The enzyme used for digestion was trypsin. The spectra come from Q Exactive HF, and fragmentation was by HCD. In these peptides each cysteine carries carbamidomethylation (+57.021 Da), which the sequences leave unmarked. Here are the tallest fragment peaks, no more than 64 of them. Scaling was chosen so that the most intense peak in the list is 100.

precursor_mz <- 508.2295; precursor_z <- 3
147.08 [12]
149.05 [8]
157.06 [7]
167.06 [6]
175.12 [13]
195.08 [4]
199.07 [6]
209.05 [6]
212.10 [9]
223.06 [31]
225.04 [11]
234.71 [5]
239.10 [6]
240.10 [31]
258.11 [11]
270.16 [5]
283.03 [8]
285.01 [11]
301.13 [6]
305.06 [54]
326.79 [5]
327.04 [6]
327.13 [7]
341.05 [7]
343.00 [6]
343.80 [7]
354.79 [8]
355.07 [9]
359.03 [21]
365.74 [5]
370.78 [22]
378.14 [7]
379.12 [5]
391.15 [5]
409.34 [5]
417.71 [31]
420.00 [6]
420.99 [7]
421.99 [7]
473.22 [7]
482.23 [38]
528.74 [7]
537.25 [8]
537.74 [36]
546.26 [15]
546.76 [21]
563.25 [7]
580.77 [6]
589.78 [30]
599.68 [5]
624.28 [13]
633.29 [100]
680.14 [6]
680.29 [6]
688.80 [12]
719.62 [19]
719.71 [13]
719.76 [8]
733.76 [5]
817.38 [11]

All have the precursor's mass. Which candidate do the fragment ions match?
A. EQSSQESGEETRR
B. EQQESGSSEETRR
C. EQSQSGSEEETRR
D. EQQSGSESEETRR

Best fit: A

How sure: 99%
Matched peaks:
ion	m/z
y(11)^2+	633.29
y(8)^2+	482.23
y(9)-NH3^2+	537.74
y(7)^2+	417.71
b(2)-H2O	240.10
y(10)^2+	589.78
y(9)^2+ 13C	546.76
y(9)^2+	546.26
y(1)	175.12
y(11)-H2O^2+	624.28
y(12)-NH3^2+	688.80
y(7)-NH3	817.38
b(2)	258.11
y(9)-H2O^2+	537.25
b(3)-H2O	327.13
y(8)-H2O^2+	473.22
y(10)-H2O^2+	580.77